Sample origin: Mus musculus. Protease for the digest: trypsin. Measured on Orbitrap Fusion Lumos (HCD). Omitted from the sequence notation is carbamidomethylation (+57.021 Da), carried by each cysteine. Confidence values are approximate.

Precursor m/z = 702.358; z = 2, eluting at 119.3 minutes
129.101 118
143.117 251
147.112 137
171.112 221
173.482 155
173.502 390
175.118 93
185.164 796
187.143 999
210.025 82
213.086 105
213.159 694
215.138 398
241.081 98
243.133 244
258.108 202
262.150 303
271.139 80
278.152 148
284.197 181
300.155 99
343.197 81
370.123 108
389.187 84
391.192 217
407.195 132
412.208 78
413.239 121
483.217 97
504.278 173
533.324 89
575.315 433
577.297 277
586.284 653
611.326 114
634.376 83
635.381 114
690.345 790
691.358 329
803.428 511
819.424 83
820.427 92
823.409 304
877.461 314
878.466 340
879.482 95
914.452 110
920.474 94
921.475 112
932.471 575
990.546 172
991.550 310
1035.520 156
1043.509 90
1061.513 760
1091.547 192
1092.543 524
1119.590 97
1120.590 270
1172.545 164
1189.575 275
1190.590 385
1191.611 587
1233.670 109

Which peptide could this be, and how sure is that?
TLQEEIDALESR
Posterior probability: 0.99

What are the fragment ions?
175.118 [y1], 187.143 [a2], 215.138 [b2], 243.133 [EI internal], 258.108 [QE internal], 262.150 [y2], 300.155 [IDA internal], 343.197 [b3], 391.192 [y3], 413.239 [IDAL internal], 504.278 [y4], 575.315 [y5], 586.284 [y10-H2O++], 690.345 [y6], 803.428 [y7], 914.452 [y8-H2O], 932.471 [y8], 1043.509 [y9-H2O], 1061.513 [y9], 1172.545 [y10-NH3], 1189.575 [y10]
Likely interfering peptide: LVVGNTEIGIEMK (2+), giving 147.112 [y1], 213.159 [b2], 278.152 [y2], 407.195 [y3], 577.297 [y5], 819.424 [y7], 920.474 [y8], 1091.547 [y10]